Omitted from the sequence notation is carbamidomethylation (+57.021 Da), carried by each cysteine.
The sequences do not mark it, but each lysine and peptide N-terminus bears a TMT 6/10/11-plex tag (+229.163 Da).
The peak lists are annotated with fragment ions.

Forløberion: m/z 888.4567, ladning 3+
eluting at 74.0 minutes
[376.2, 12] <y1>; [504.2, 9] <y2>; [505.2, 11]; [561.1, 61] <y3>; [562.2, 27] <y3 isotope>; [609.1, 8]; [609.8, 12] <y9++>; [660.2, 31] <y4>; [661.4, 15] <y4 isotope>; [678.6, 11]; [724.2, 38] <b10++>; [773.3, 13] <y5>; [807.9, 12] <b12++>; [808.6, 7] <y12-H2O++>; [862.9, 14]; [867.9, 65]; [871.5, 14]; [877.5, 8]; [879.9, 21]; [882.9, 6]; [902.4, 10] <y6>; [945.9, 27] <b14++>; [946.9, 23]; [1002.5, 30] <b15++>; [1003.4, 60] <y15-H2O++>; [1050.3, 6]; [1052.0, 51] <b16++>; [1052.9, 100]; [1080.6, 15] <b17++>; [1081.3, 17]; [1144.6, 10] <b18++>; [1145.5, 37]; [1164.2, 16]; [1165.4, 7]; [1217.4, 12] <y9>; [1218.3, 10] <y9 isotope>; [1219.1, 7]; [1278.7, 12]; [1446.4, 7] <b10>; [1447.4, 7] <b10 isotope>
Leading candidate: HGDTLEFECQPAFELVGQK (99%)
Modifications: only the fixed ones | Theoretical neutral mass: 2662.3467 Da | Precursor error: +0.6 ppm | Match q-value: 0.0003 | Protein: CUB and Sushi multiple domains 2 (Csmd2, V9GX34) | Location: 584-602 | Order not shown by the fragments: H1-Q10, P11-A12

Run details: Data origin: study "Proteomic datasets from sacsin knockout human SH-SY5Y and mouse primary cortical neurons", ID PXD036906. In terms of species, the sample is from Mus musculus. enzyme=trypsin. Frag. method: CID. Fragment tolerance: 0.5 m/z.